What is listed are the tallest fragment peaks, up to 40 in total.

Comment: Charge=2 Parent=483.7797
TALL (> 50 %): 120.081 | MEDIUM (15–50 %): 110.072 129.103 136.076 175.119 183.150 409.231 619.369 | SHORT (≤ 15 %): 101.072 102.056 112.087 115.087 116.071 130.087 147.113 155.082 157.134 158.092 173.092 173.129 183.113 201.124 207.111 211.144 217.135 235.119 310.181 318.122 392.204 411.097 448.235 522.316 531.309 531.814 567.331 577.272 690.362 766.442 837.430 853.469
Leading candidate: LSFPLPHR (confidence 0.99)
Modified residues: none
Elemental formula: C46H71N13O10
Explained intensity: 65%
Neutral mass: 965.545 Da
Order not fixed by the main ion series: P6-H7
Marked peaks: {"imm(F)": 120.081, "y1": 175.119, "y5": 619.369, "y3": 409.231, "imm(H)": 110.072, "int. PL-CO": 183.150, "a2": 173.129, "y3-NH3": 392.204, "int. PL": 211.144, "b2": 201.124, "int. PH": 235.119, "y1-NH3": 158.092, "y4": 522.316, "y7": 853.469, "imm(R-NH3)": 112.087, "b2-H2O": 183.113, "y6": 766.442}

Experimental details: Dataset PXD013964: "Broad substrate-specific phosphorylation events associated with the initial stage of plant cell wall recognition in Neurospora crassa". The sample was taken from Neurospora crassa. Proteolysis was carried out with trypsin. Acquisition was done on Q Exactive.